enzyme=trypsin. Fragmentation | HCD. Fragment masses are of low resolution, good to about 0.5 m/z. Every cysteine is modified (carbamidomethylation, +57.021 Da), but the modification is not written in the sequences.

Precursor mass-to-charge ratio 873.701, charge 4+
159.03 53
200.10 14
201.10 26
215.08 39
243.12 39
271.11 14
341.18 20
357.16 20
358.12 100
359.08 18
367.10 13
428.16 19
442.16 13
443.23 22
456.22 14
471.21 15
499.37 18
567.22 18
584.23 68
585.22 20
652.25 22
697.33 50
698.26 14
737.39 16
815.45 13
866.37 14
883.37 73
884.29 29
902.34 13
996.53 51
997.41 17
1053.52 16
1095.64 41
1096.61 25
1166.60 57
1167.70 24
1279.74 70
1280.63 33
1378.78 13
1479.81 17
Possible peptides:
* LEDIQAALPDKDANSSSWATVLAVLWLHDNAK [probable, 90%]
Elemental formula: C156H243N41O50; Calculated mass: 3490.7732 Da; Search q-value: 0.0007; Neutral mass: 3490.775 Da; Residues whose order the peaks leave open: L1-E2, Q5-A19, H28-K32
Fragment ions: 159.03 [immonium W], 200.10 [y2-H2O], 201.10 [y2-NH3], 215.08 [a2], 243.12 [b2], 358.12 [b3], 359.08 [b3 isotope], 442.16 [y7²⁺], 443.23 [a4], 471.21 [b4], 567.22 [y5-NH3], 584.23 [y5], 585.22 [y5 isotope], 652.25 [b6-H2O], 697.33 [y6], 698.26 [y6 isotope], 866.37 [y7-NH3], 883.37 [y7], 884.29 [y7 isotope], 996.53 [y8], 997.41 [y8 isotope], 1095.64 [y9], 1096.61 [y9 isotope], 1166.60 [y10], 1167.70 [y10 isotope], 1279.74 [y11], 1280.63 [y11 isotope], 1378.78 [y12], 1479.81 [y13]